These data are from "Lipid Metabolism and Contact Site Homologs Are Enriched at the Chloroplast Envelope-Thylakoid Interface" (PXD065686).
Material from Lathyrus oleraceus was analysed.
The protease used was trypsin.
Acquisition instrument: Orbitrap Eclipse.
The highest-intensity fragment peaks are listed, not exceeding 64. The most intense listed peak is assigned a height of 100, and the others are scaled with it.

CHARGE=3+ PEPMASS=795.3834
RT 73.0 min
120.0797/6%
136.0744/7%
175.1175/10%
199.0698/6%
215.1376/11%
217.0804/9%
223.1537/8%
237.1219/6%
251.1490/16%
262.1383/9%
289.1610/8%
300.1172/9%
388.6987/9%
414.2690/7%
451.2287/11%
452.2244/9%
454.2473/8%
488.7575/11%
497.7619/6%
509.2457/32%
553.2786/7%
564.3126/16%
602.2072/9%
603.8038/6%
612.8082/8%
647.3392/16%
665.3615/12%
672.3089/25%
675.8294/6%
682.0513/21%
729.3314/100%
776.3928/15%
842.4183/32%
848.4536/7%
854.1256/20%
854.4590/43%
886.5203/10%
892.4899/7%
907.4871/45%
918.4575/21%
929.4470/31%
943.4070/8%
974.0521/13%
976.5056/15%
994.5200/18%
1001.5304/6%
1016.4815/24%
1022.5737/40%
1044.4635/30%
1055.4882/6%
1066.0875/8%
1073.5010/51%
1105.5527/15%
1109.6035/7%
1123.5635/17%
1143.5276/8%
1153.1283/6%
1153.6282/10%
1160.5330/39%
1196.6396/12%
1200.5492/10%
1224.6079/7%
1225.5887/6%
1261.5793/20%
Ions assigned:
| m/z | ion |
|---|---|
| 175.12 | y1 +R |
| 289.16 | y2 +N |
| 452.22 | y3 +Y |
| 509.25 | y4 +G |
| 672.31 | y5 +Y |
| 729.33 | y6 +G |
| 842.42 | y7 +L |
| 929.45 | y8 +S |
| 1016.48 | y9 +S |
| 1073.50 | y10 +G |
| 1160.53 | y11 +S |
| 1261.58 | y12 +T |
| 251.15 | b2 +HL |
| 451.23 | b4 +AE |
| 564.31 | b5 +L |
| 665.36 | b6 +T |
| 907.49 | b8 +EL |
| 454.25 | b8²⁺ |
| 994.52 | b9 +S |
| 497.76 | b9²⁺ |
| 1123.56 | b10 +E |
| 1224.61 | b11 +T |
| 612.81 | b11²⁺ |
| 1055.49 | y10-H2O |
| 776.39 | b7-H2O |
| 388.70 | b7-H2O²⁺ |
| 976.51 | b9-H2O |
| 488.76 | b9-H2O²⁺ |
| 1105.55 | b10-H2O |
| 553.28 | b10-H2O²⁺ |
| 603.80 | b11-H2O²⁺ |
| 675.83 | b13-H2O²⁺ |
| 223.15 | a2 |
| 199.07 | int. SE-H2O |
| 215.14 | int. LT |
| 217.08 | int. SE |
| 136.07 | Imm-Y |
Call: HLAELTELSETSGSSLGYGYNR (prob. 0.99)
Molecular formula: C102H158N28O38
Monoisotopic mass: 2383.1292 Da
Precursor mass error: -0.3 ppm
Backbone bonds with an ion: 18 of 21
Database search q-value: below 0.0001
Measured neutral mass: 2383.128 Da